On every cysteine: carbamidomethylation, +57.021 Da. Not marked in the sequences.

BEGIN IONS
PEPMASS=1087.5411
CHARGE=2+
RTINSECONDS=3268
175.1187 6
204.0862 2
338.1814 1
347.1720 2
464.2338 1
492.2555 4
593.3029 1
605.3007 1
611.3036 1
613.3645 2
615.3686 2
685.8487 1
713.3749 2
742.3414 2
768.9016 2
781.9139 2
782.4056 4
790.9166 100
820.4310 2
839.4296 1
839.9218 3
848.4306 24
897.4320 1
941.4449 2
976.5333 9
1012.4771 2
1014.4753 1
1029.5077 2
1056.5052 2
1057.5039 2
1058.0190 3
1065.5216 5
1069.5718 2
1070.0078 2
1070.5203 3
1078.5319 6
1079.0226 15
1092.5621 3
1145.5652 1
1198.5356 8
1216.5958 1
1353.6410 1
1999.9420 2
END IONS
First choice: SIYDDPIHAADRINTPGYR
Confidence: 90%
Other contenders: none found
Elemental formula: C95H144N28O31; Monoisotopic mass: 2173.0552 Da; Precursor mass error: +5.7 ppm; Protein: Myofilin (100120906, A0A7M7H4W4); Position in protein: 68-86; Observed mass: 2173.068 Da; Order not fixed by the main ion series: S1-D4, P6-I7, H8-A9, A10-D11, I13-N14, P16-G17
Identified fragments: 790.9166 (y14++), 848.4306 (y15++), 1079.0226 (parent-NH3++), 976.5333 (y8), 1198.5356 (b11), 1078.5319 (parent-H2O++), 175.1187 (y1), 782.4056 (y14-NH3++), 492.2555 (y4), 839.9218 (y15-NH3++), 781.9139 (y14-H2O++), 820.4310 (y7), 1012.4771 (b9), 1999.9420 (b18), 1216.5958 (y11-NH3), 605.3007 (int. PIHAAD), 593.3029 (y5), 1145.5652 (y10-NH3), 897.4320 (y16-NH3++), 839.4296 (y15-H2O++), 338.1814 (y2), 685.8487 (y12++)

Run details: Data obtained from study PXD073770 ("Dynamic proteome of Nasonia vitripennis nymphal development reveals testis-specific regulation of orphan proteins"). Sample origin: Nasonia vitripennis. For digestion, trypsin was used. Instrument: Q Exactive HF.